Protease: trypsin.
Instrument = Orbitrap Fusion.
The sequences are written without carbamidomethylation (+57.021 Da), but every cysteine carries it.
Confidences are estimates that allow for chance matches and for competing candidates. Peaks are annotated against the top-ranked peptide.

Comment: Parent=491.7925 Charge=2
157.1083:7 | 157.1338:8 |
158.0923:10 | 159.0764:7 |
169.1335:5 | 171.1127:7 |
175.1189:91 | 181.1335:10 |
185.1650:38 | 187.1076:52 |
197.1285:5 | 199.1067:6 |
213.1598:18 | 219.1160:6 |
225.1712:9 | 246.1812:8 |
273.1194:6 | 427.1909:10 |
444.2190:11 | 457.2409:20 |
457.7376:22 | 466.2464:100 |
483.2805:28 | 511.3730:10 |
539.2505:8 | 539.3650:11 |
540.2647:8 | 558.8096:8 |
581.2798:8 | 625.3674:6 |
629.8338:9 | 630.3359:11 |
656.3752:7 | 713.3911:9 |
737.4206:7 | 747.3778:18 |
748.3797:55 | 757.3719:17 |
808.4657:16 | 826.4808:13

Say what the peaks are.
175.1189: y1; 483.2805: parent-NH3++; 808.4657: b8; 826.4808: y8; 444.2190: y4; 539.3650: b5; 511.3730: a5; 158.0923: y1-NH3; 427.1909: y4-NH3; 713.3911: y7; 157.1083: y1-H2O; 273.1194: y2-NH3

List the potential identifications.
{"RLIGVPGDR": "confident"}